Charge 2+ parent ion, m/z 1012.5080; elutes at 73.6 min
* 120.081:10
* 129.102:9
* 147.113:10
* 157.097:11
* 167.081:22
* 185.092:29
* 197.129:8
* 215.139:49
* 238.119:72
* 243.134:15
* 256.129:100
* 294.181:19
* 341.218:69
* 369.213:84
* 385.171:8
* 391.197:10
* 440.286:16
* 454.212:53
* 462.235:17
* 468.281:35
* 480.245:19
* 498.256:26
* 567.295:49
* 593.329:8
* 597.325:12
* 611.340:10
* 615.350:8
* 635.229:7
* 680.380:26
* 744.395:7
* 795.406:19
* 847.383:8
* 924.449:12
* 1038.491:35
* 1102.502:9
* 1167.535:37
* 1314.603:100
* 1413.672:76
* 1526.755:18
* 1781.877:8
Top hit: EIPSAIVFENEDILC[Carbamidomethyl]FK, near certain
Bond coverage: 13 of 16; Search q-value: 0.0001; Source protein: HIT domain-containing protein (GQ588_03280, A0A857DG03); Protein positions: 13-29; Taxon: Dehalobacter restrictus; Measured neutral mass: 2023.001 Da
Annotation:
120.081,immonium F
129.102,y1-H2O
147.113,y1
157.097,int(PS-CO)
167.081,int(PS-H2O)
185.092,int(PS)
215.139,a2
238.119,int(PSA-H2O)
243.134,b2
256.129,int(PSA)
294.181,y2
369.213,int(IPSA)
454.212,y3
468.281,int(PSAIV)
480.245,b5-H2O
498.256,b5
567.295,y4
593.329,b6-H2O
611.340,b6
615.350,int(PSAIVF)
680.380,y5
795.406,y6
924.449,y7
1038.491,y8
1167.535,y9
1314.603,y10
1413.672,y11
1526.755,y12
1781.877,y15

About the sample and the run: Sample species: Dehalobacter restrictus. Peptides were generated by digestion with trypsin. Instrument = Orbitrap Exploris 480; fragmentation = HCD.